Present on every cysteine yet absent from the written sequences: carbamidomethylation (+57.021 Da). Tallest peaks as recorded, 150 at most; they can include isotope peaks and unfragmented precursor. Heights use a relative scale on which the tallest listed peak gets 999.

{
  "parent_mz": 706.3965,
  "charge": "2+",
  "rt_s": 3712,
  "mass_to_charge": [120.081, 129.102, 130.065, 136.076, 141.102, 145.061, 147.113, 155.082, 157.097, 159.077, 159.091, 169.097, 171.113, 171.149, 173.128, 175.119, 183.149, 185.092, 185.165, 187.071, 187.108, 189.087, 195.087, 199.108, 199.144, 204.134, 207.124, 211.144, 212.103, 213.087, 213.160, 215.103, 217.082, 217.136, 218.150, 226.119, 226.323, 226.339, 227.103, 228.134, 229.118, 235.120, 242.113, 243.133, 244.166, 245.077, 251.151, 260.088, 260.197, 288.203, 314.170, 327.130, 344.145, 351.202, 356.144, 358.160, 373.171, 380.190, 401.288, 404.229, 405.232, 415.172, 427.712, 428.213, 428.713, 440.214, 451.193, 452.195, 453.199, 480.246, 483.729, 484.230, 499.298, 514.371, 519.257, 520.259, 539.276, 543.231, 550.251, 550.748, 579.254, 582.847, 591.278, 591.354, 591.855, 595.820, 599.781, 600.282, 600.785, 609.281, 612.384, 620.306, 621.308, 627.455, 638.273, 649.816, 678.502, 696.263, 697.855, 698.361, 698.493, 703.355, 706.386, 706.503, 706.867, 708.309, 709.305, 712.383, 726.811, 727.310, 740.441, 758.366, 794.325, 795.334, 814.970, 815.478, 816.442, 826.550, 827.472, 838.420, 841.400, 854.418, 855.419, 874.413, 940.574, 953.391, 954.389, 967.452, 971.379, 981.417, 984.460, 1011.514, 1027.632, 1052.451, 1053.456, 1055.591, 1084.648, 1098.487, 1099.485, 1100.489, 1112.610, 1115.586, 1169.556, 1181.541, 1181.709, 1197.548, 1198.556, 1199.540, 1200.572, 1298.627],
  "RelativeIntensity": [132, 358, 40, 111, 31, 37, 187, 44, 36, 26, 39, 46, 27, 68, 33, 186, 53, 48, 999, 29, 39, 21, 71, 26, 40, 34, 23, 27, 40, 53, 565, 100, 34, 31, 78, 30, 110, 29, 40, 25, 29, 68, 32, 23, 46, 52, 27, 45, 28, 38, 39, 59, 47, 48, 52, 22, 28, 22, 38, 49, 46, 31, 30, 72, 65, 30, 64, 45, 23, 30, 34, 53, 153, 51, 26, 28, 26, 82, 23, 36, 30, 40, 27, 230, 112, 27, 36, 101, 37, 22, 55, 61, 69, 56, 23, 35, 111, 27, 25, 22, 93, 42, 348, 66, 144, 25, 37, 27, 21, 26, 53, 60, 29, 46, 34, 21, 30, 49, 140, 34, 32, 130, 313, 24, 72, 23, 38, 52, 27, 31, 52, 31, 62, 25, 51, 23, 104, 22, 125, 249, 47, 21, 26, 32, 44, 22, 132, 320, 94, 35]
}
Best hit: VLSGDLSQLPAGVR, secure
Mass error: -3.3 ppm
Intensity explained: 23%
Bonds covered: 8 of 13
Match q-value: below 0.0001
Neutral mass: 1410.778 Da
Peak labels: y1 = 175.119, y5 = 499.298, y6 = 612.384, y7 = 740.441, y8 = 827.472, y10 = 1055.591, y11 = 1112.610, b2 = 213.160, a2 = 185.165, PAG internal = 226.119, AGV internal = 228.134, SGD internal = 260.088, LSGD internal = 373.171

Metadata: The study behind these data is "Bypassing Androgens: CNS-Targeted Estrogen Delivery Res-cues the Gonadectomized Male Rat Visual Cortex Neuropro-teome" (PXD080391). The sample was obtained from Rattus norvegicus. Experimental condition: strain: Brown Norway; material: visual cortex; treatment: orchiectomy. The peptides come from proteins digested with trypsin. MS instrument: Orbitrap Exploris 480.